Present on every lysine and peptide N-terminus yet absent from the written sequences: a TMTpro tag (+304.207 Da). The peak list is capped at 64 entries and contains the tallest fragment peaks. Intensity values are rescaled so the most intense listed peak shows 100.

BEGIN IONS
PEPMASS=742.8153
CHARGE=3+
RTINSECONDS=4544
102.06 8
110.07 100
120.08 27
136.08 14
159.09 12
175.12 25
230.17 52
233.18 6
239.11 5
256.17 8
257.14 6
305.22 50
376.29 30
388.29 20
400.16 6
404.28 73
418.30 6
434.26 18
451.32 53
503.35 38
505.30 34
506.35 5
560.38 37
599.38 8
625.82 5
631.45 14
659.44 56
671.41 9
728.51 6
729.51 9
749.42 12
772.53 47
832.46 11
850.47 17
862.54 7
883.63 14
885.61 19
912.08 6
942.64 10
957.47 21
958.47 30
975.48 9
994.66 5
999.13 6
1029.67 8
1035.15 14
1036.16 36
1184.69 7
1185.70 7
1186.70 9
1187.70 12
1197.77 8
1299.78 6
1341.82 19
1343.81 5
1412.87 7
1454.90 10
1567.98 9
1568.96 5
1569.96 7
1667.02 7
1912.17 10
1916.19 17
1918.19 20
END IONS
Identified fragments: y1 at 451.32 | y2 at 883.63 | y3^2+ at 506.35 | y4 at 1197.77 | y4^2+ at 599.38 | y6 at 1341.82 | y6^2+ at 671.41 | y7 at 1454.90 | y8 at 1567.98 | y10^2+ at 862.54 | y11^2+ at 912.08 | b1 at 404.28 | b2 at 503.35 | b3 at 560.38 | b4 at 659.44 | b5 at 772.53 | b6 at 885.61 | b7 at 942.64 | b8 at 1029.67 | b10 at 1343.81 | y3-NH3 at 994.66 | a1 at 376.29 | a4 at 631.45 | internal-VGV at 256.17 | immonium W at 159.09 | whole tag at 305.22
Top hit: VVGVLLGSWQKK
Confidence: confident, 99%
Modifications: only the fixed ones | Elemental formula: C86[13C]21H179N19[15N]6O24 | Monoisotopic mass: 2225.4081 Da | Mass error: +7.1 ppm | Bonds covered: 11 of 11 | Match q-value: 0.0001 | Species: Mus musculus | Residues the ladder does not order: none

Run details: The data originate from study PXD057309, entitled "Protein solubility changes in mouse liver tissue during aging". The sample was taken from Mus musculus. Sample conditions: run type: fraction series; material: liver; fraction: 48. Enzyme used for proteolysis: trypsin. MS instrument: Orbitrap Exploris 480 | fragmentation: HCD.